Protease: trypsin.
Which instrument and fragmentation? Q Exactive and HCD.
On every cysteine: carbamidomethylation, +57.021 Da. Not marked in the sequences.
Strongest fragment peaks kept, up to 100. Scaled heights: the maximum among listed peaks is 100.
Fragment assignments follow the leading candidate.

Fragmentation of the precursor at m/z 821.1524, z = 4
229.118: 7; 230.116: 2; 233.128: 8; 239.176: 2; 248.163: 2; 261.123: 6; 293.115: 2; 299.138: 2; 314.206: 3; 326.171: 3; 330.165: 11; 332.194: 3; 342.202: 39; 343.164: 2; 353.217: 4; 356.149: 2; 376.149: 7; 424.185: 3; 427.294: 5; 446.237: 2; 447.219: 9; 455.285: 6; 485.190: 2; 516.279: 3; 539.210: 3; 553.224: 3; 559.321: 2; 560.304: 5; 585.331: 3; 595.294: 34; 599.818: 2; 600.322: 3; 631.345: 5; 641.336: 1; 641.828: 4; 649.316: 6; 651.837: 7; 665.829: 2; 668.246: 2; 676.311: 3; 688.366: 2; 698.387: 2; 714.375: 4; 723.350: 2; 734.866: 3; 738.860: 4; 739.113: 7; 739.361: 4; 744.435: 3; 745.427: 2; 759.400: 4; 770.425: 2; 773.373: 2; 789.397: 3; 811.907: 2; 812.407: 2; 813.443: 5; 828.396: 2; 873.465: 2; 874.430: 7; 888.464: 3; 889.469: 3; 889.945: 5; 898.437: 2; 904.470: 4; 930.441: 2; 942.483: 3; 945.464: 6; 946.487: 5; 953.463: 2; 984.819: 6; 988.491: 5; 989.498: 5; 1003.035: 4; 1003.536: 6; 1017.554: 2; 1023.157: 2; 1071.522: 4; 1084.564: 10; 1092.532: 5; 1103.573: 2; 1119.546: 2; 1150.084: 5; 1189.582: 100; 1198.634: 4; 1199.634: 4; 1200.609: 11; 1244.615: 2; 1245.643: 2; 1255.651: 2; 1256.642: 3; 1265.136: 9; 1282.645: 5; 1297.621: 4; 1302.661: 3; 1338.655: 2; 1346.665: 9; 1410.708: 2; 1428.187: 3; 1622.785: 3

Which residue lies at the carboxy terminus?
Lysine, written K.

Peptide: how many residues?
A total of 27 residues.

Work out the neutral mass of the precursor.
Subtract 1.00728 from the m/z and multiply the result by 4: 3280.580 Da.

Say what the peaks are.
m/z 248.16: y2
m/z 326.17: internal LDP
m/z 330.17: b3
m/z 376.15: internal DPY
m/z 424.19: internal PYY
m/z 485.19: internal PEEE
m/z 539.21: internal DPYY
m/z 585.33: y5
m/z 649.32: y11 2+
m/z 714.38: y6
m/z 738.86: y24 4+
m/z 739.11: y24 4+ iso1
m/z 739.36: y24 4+ iso2
m/z 811.91: y14 2+
m/z 812.41: y14 2+ iso1
m/z 813.44: y7
m/z 889.95: y15 2+
m/z 942.48: y8
m/z 946.49: y16 2+
m/z 984.82: y24 3+
m/z 1003.04: y17 2+
m/z 1003.54: y17 2+ iso1
m/z 1023.16: y25 3+
m/z 1071.52: y9
m/z 1084.56: y18 2+
m/z 1150.08: y19 2+
m/z 1200.61: y20 2+
m/z 1265.14: y21 2+
m/z 1297.62: y11
m/z 1346.67: y22 2+
m/z 1410.71: y12
m/z 1428.19: y23 2+
m/z 1622.79: y14

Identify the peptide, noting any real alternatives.
TLDPYYETMYILRPDIPEEEVESHLTK
Match probability: 0.99